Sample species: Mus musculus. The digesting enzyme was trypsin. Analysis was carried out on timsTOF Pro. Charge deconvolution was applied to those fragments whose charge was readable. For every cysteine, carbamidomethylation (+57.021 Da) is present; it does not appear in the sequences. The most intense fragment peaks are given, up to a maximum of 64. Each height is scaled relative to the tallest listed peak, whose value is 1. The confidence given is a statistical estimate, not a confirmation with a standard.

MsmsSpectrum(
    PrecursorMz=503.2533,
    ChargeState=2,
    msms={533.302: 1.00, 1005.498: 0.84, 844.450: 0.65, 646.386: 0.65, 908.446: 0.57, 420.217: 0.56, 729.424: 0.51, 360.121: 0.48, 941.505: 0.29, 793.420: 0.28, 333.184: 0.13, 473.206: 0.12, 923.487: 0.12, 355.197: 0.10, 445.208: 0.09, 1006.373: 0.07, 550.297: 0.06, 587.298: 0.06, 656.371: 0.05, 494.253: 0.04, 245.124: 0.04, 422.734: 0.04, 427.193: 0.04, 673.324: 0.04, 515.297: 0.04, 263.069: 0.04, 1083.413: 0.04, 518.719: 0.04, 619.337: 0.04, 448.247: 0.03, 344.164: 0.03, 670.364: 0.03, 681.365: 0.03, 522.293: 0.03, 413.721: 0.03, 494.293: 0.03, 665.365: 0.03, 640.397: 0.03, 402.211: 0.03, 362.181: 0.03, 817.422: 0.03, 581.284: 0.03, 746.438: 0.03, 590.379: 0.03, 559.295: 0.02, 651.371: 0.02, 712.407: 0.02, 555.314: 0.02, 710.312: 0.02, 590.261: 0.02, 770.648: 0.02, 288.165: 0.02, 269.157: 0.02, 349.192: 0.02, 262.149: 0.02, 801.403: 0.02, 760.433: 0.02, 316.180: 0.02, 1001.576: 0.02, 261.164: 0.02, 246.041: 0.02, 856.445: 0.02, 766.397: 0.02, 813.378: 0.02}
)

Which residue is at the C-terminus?
The residue is arginine (R).

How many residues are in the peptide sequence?
Length: 9 residues.

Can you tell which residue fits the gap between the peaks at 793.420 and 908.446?
Here the gap is 115.026, a match for aspartate (D) with its residue mass of 115.027.

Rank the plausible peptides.
1) PDM(ox)ILSASR (confidence 0.99)

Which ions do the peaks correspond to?
245.124: y2-NH3 | 262.149: y2 | 263.069: DM(ox) internal | 333.184: y3 | 360.121: b3 | 402.211: y4-H2O | 420.217: y4 | 445.208: a4 | 473.206: b4 | 494.253: precursor-H2O 2+ | 515.297: y5-H2O | 522.293: b5-CH4SO | 533.302: y5 | 646.386: y6 | 673.324: b6 | 729.424: y7-CH4SO | 793.420: y7 | 813.378: b8-H2O | 844.450: y8-CH4SO | 908.446: y8 | 1005.498: precursor

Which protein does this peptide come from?
Small ribosomal subunit protein RACK1 (Rack1, P68040), residues 28 to 36.

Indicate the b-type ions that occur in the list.
b3, b4 and b6.